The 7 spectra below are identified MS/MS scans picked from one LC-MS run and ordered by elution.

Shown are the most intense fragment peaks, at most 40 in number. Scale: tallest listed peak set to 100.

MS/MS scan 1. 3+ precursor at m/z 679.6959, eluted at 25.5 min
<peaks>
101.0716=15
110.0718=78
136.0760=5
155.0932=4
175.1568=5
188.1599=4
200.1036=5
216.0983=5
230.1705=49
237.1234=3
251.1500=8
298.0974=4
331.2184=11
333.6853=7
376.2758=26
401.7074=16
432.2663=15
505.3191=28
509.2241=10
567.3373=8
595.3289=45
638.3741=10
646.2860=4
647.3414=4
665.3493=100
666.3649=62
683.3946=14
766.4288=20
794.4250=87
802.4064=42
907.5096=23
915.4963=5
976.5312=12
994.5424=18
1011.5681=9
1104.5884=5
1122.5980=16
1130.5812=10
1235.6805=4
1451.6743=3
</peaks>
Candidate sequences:
1. (tmt)-TREWAEQLTEMGK(tmt) [90%]
Modified residues: a TMT 6/10/11-plex tag on the N-terminus and a TMT 6/10/11-plex tag on K13
Protein: SURP and G-patch domain-containing protein 1 isoform X1 (sugp1, A0A8M1RIH6)
Organism: Danio rerio
Peak identities:
101.0716	immonium Q
230.1705	cleaved tag
331.2184	b1
376.2758	y1
794.4250	y5
907.5096	y6
1130.5812	b7

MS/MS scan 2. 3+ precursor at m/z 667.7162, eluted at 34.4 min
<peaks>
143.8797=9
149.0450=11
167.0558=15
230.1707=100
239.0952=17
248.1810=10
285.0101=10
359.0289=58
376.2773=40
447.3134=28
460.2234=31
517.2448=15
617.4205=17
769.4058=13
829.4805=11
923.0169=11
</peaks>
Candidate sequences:
1. (tmt)-DDGIRPGTTLEGLAK(tmt) [90%]
Modified residues: a TMT 6/10/11-plex tag on the N-terminus and a TMT 6/10/11-plex tag on K15
Protein: 3-ketoacyl-CoA thiolase, peroxisomal (acaa1, Q6GQN6)
Organism: Danio rerio
Peak identities:
230.1707	cleaved tag
376.2773	y1
447.3134	y2
460.2234	b2
517.2448	b3
617.4205	y4
769.4058	b5-NH3

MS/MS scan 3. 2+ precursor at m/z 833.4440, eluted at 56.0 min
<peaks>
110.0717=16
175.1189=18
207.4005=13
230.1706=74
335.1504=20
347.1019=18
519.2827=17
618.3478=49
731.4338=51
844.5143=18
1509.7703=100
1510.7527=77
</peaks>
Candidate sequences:
1. (tmt)-TGMVLLC(cam)GEITSR [90%]
Modified residues: a TMT 6/10/11-plex tag on the N-terminus and carbamidomethylation on C7
Protein: S-adenosylmethionine synthase (mat1a, Q7ZW04)
Organism: Danio rerio
Peak identities:
175.1189	y1
230.1706	cleaved tag
347.1019	internal C(cam)GE
519.2827	b3
618.3478	b4
731.4338	b5
844.5143	b6

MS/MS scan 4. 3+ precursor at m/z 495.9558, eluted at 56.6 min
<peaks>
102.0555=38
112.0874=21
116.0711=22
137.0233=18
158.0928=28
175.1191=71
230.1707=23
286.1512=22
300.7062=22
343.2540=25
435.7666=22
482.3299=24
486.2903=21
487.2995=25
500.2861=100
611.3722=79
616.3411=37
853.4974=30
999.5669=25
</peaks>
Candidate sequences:
1. (tmt)-IRELEEALQR [90%]
Modified residues: a TMT 6/10/11-plex tag on the N-terminus
Protein: Keratin 4 (krt4, F1QK60)
Organism: Danio rerio
Peak identities:
102.0555	immonium E
112.0874	immonium R-NH3
158.0928	y1-NH3
175.1191	y1
230.1707	cleaved tag
286.1512	y2-NH3
343.2540	b1
435.7666	b5++
482.3299	b2-NH3
487.2995	y4
500.2861	b6++
611.3722	b3-NH3
616.3411	y5
853.4974	b5-NH3
999.5669	b6

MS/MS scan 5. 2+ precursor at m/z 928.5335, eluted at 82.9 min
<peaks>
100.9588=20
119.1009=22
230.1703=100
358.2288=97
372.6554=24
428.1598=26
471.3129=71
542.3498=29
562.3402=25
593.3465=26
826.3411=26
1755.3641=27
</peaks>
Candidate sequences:
1. (tmt)-QLAPIWDQLGEK(tmt) [90%]
Modified residues: a TMT 6/10/11-plex tag on the N-terminus and a TMT 6/10/11-plex tag on K12
Protein: Protein disulfide-isomerase (p4hb, A0A0R4IPV5)
Organism: Danio rerio
Peak identities:
230.1703	cleaved tag
358.2288	b1
471.3129	b2
542.3498	b3
562.3402	y3

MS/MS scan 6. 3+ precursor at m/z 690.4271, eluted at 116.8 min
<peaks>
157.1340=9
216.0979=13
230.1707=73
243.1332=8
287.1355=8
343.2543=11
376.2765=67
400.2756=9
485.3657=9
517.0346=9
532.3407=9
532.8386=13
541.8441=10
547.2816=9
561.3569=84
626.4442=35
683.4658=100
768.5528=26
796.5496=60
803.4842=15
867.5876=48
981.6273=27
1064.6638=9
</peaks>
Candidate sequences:
1. (tmt)-LGLLGLANTLAIEGQK(tmt) [99%]
Modified residues: a TMT 6/10/11-plex tag on the N-terminus and a TMT 6/10/11-plex tag on K16
Protein: Peroxisomal multifunctional enzyme type 2 (hsd17b4, Q8AYH1)
Organism: Danio rerio
Peak identities:
216.0979	internal NT
230.1707	cleaved tag
243.1332	internal IE
287.1355	internal ANT
343.2543	b1
376.2765	y1
400.2756	b2
485.3657	a3
561.3569	y3
626.4442	b4
683.4658	b5
768.5528	a6
796.5496	b6
803.4842	y5
867.5876	b7
981.6273	b8
1064.6638	b9-H2O

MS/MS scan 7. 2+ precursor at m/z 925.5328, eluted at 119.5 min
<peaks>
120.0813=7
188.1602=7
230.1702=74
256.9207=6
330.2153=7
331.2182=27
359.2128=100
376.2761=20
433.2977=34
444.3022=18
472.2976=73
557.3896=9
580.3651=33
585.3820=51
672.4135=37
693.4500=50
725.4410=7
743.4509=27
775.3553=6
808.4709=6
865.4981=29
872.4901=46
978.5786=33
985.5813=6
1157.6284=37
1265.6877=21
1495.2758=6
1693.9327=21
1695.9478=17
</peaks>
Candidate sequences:
1. (tmt)-ELLSAELGDIFGK(tmt) [99%]
Modified residues: a TMT 6/10/11-plex tag on the N-terminus and a TMT 6/10/11-plex tag on K13
Protein: Protein S100 (icn, Q6XG62)
Organism: Danio rerio
Peak identities:
120.0813	immonium F
230.1702	cleaved tag
331.2182	a1
359.2128	b1
376.2761	y1
433.2977	y2
444.3022	a2
472.2976	b2
557.3896	a3
580.3651	y3
585.3820	b3
672.4135	b4
693.4500	y4
725.4410	b5-H2O
743.4509	b5
808.4709	y5
865.4981	y6
872.4901	b6
978.5786	y7
985.5813	b7
1157.6284	b9
1265.6877	y10

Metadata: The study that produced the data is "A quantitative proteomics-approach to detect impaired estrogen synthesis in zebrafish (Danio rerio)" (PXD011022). The sample is from Danio rerio. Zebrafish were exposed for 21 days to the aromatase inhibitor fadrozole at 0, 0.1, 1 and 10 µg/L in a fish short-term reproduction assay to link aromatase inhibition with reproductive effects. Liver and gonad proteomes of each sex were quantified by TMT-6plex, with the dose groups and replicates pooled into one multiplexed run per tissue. Tissue homogenized in urea/thiourea/CHAPS/TEAB; TCEP reduction, iodoacetamide alkylation, overnight trypsin digestion; TMT-6plex labelling and pooling; nanoLC gradient 5–95% acetonitrile, data-dependent acquisition on Q Exactive. Sample details: material: liver; time: 21 days exposure. Proteolytic enzyme: trypsin. Measured on Q Exactive.